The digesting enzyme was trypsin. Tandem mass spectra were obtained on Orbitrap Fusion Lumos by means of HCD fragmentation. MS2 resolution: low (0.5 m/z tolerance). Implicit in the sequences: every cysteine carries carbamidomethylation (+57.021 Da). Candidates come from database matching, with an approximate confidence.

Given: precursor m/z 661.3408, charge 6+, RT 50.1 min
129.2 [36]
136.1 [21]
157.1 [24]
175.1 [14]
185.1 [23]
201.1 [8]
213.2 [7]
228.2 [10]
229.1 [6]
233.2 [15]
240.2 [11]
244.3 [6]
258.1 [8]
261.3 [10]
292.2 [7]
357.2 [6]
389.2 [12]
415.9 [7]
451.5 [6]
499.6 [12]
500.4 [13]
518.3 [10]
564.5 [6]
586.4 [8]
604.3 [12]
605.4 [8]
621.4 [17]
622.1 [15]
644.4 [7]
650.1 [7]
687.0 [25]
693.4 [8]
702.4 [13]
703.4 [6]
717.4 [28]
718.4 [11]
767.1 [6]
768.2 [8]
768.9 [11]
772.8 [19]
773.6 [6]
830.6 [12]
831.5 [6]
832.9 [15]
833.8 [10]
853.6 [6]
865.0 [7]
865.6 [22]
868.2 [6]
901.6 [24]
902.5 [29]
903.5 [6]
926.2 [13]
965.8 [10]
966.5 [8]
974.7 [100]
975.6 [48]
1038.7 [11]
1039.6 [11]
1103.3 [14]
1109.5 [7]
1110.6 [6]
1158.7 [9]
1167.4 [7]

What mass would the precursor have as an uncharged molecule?
3962.001 Da = 6 × (m/z − 1.00728).

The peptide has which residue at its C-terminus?
Residue: arginine (R).

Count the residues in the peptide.
Its length is 35 residues.

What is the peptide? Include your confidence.
KTSSLSILAIAGVEPYQEKPGEEYMNEAQLAHFRR (confidence 99%)

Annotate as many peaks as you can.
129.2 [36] unassigned
136.1 [21] immonium Y
157.1 [24] y1-H2O
175.1 [14] y1
185.1 [23] unassigned
201.1 [8] unassigned
213.2 [7] b2-NH3
228.2 [10] unassigned
229.1 [6] unassigned
233.2 [15] unassigned
240.2 [11] unassigned
244.3 [6] unassigned
258.1 [8] unassigned
261.3 [10] unassigned
292.2 [7] unassigned
357.2 [6] unassigned
389.2 [12] unassigned
415.9 [7] b8++
451.5 [6] b9++
499.6 [12] unassigned
500.4 [13] unassigned
518.3 [10] unassigned
564.5 [6] y9++
586.4 [8] b6-H2O
604.3 [12] b6
605.4 [8] unassigned
621.4 [17] b13++ or y10++
622.1 [15] unassigned
644.4 [7] unassigned
650.1 [7] unassigned
687.0 [25] y11++ or y17-H2O+++
693.4 [8] unassigned
702.4 [13] unassigned
703.4 [6] unassigned
717.4 [28] b7
718.4 [11] b7 isotope
767.1 [6] unassigned
768.2 [8] unassigned
768.9 [11] unassigned
772.8 [19] unassigned
773.6 [6] unassigned
830.6 [12] b8
831.5 [6] b8 isotope
832.9 [15] y13++ or y20+++
833.8 [10] unassigned
853.6 [6] unassigned
865.0 [7] unassigned
865.6 [22] unassigned
868.2 [6] unassigned
901.6 [24] b9
902.5 [29] unassigned
903.5 [6] unassigned
926.2 [13] y15++
965.8 [10] unassigned
966.5 [8] unassigned
974.7 [100] y16++
975.6 [48] unassigned
1038.7 [11] y17++
1039.6 [11] unassigned
1103.3 [14] y18++
1109.5 [7] y9-H2O
1110.6 [6] unassigned
1158.7 [9] unassigned
1167.4 [7] unassigned

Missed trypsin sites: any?
The number of missed sites is 2: after K1 and R34.

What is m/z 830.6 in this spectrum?
The signal at m/z 830.6 is annotated b8: the first 8 residues (KTSSLSIL), charge 1+.

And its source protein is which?
RNA polymerase-binding transcription factor DksA (dksA, P0ABS3), residues 8 to 42.